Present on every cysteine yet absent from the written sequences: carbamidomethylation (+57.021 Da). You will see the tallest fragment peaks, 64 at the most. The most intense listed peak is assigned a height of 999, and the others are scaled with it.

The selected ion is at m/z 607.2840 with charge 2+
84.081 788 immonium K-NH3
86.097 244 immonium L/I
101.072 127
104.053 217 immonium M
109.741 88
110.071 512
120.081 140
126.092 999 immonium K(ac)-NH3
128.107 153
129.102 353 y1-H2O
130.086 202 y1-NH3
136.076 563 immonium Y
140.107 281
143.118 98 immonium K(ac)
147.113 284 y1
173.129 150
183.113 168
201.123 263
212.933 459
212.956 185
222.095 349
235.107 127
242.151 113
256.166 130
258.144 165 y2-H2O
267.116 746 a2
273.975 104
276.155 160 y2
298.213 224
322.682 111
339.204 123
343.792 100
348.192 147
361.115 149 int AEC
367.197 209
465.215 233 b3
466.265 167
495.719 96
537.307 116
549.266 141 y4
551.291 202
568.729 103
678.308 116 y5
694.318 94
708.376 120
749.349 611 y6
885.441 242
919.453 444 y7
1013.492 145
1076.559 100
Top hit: MYK(+42.01)AECLEK
Confidence: high, 99%
Calculated monoisotopic mass: 1212.5519 Da; Intensity explained: 54%; Bonds covered: 6 of 8; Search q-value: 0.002; Protein: Serine/threonine-protein phosphatase 2A activator (Ptpa, P58389); Location: 294-302; Protein's organism: Mus musculus; Residues whose order the peaks leave open: M1-Y2, C6-L7

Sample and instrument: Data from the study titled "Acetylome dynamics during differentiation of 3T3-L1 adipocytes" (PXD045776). The sample was prepared from Mus musculus. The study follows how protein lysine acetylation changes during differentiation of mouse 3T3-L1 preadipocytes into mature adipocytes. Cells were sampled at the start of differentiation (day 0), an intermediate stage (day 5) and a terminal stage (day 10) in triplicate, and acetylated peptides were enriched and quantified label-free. The sample: strain: 3T3-L1; material: differentiating adipocyte cells; extract: acetyl-lysine peptide immunoaffinity enrichment. Enzyme: trypsin. The instrument in this experiment was Q Exactive HF.